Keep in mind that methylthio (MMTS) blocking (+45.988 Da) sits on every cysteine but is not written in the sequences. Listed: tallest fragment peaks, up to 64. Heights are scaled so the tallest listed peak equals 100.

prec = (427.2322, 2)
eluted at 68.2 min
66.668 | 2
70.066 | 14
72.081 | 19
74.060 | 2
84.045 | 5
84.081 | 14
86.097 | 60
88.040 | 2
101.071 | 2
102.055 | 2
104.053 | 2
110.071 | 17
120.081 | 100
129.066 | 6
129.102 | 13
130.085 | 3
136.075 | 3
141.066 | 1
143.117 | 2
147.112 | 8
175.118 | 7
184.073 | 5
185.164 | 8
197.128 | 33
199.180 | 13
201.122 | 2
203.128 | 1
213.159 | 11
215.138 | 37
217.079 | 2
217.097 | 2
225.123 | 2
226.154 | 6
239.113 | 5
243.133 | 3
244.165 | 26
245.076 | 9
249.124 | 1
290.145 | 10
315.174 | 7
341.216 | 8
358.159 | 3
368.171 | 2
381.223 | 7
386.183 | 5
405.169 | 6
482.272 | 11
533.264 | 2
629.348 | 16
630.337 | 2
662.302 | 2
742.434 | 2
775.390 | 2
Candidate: [Gln->pyro-Glu]-QIFTHPK, probability 0.99
Monoisotopic mass: 852.4494 Da | Error: +0.5 ppm | Matched intensity: 68% | Bonds covered: 6 of 6 | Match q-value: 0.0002 | Observed mass: 852.450 Da
Annotated peaks: 147.112: y1; 244.165: y2; 381.223: y3; 482.272: y4; 629.348: y5; 315.174: y5(2+); 742.434: y6; 225.123: b2; 129.102: y1-H2O; 130.085: y1-NH3; 226.154: y2-H2O; 84.045: a1; 197.128: a2; 239.113: internal TH; 249.124: internal FT; 368.171: internal FTH-H2O; 386.183: internal FTH; 70.066: Imm-P; 74.060: Imm-T; 84.081: Imm-K-NH3; 86.097: Imm-L/I; 101.071: Imm-Q; 110.071: Imm-H; 120.081: Imm-F

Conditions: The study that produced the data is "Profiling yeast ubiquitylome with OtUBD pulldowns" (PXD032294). organism=Saccharomyces cerevisiae. Digestion was done with trypsin. Data were collected on Q Exactive.